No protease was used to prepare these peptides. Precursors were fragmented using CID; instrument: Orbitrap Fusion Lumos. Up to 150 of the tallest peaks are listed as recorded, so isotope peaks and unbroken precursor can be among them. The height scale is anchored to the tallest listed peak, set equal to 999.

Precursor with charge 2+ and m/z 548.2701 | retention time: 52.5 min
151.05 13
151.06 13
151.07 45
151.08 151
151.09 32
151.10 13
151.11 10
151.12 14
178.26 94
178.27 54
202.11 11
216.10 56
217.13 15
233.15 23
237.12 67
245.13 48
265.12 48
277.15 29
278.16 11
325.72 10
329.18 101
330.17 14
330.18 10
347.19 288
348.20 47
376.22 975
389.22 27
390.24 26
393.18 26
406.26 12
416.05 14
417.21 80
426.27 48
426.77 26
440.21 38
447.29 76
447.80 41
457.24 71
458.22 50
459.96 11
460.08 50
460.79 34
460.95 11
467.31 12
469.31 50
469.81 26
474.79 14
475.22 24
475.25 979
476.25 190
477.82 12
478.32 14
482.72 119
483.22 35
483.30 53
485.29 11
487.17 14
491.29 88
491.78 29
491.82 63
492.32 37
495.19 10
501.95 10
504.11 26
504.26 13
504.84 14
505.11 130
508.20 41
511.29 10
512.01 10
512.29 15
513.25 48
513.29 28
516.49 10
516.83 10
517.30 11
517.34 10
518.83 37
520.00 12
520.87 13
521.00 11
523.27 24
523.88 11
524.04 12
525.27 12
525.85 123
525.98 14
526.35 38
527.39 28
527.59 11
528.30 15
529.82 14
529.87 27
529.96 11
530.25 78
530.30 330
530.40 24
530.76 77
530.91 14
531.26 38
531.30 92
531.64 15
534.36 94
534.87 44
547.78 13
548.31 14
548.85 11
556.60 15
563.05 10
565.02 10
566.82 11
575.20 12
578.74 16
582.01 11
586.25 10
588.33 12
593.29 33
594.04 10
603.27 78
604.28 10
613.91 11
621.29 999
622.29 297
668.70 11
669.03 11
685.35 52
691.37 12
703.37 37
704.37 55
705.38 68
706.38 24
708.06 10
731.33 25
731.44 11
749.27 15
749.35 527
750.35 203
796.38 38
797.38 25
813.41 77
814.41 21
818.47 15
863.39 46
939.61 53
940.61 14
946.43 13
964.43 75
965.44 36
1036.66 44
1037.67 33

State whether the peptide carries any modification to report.
No.

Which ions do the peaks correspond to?
233.15	y2 +TI
347.19	y3 +N
475.25	y4 +Q
588.33	y5 +I
703.37	y6 +D
265.12	b2 +TY
393.18	b3 +Q
508.20	b4 +D
621.29	b5 +I
749.35	b6 +Q
863.39	b7 +N
964.43	b8 +T
329.18	y3-H2O
330.17	y3-NH3
457.24	y4-H2O
458.22	y4-NH3
685.35	y6-H2O
813.41	y7-H2O
603.27	b5-H2O
731.33	b6-H2O
946.43	b8-H2O
237.12	a2
593.29	a5
216.10	internal-NT
330.18	y3-H2O M+1
348.20	y3 M+1
476.25	y4 M+1
604.28	b5-H2O M+1
622.29	b5 M+1
750.35	b6 M+1
814.41	y7-H2O M+1
965.44	b8 M+1

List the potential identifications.
TYQDIQNTI - 0.99

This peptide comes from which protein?
DNA-directed RNA polymerase II subunit RPB1 (POLR2A, P24928), residues 698 to 706.

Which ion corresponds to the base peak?
The peak at m/z 621.29 belongs to b5, i.e. the first 5 residues (TYQDI), charge 1+.